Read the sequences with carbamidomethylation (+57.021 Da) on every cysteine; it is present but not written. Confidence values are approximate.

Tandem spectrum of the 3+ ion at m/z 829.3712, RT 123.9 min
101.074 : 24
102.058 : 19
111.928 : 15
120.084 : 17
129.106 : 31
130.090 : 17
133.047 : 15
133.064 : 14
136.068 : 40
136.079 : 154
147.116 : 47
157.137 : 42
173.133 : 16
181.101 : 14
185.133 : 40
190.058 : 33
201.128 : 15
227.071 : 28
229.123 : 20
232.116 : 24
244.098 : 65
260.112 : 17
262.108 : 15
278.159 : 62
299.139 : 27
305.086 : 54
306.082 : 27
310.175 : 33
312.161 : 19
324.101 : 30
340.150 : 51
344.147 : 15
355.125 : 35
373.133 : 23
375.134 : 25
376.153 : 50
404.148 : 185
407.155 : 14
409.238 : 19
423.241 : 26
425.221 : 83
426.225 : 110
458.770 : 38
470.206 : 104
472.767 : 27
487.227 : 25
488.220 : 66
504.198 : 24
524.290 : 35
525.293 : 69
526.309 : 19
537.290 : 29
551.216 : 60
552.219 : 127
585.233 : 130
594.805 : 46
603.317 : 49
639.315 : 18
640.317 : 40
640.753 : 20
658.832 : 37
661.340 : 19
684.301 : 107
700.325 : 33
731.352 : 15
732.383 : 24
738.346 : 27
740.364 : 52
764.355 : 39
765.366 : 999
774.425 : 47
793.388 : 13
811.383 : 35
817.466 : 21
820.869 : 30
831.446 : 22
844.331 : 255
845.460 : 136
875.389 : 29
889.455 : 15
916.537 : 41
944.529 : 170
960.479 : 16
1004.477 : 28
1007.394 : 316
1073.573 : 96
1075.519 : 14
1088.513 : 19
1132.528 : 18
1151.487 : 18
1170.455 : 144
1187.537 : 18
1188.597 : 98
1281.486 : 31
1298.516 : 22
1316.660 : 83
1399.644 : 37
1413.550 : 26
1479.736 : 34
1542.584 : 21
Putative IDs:
1) LAGQRFTAVEDQYYCVDCYK - 0.99
Mods: only the fixed ones | Chemical formula: C109H160N28O35S2 | Calculated monoisotopic mass: 2485.1042 Da | Precursor mass error: -5.0 ppm | Share of listed intensity explained: 40% | Bond coverage: 14 of 19 | Protein: Four and a half LIM domains protein 1 (FHL1, Q13642) | Organism: Homo sapiens | Order taken from the database: L1-A2, G3-R5, F6-T7, Y19-K20
Fragment annotation: y_7 (1007.394), y_6 (844.331), b_9 (944.529), y_8 (1170.455), b_8 (845.460), y_4 (585.233), y_5 (684.301), y_3 (470.206), b_11 (1188.597), b_10 (1073.573), b_12 (1316.660), b_13^2 (740.364), b_7 (774.425), b_11^2 (594.805), a_9 (916.537), b_12^2 (658.832), EDQ-H2O internal (355.125), y_2 (310.175), y_9-NH3 (1281.486), b_10^2 (537.290), b_9^2 (472.767), y_10 (1413.550), CVD internal (375.134), y_7^2 (504.198), EDQ internal (373.133), y_9 (1298.516), y_11 (1542.584), a_8 (817.466), y_9-H2O^2 (640.753), b_5 (526.309), y_18^2 (1151.487), VED internal (344.147), b_13-H2O^2 (731.352), DQY internal (407.155)

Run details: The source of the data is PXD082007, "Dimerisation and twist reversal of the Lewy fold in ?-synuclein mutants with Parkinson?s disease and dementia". Sample origin: Homo sapiens. Sample details: material: brain; extract: sarkosyl-insoluble fraction; method: label-free LC-MS/MS, Q Exactive Plus. The peptides result from digestion with trypsin. Frag. method: HCD.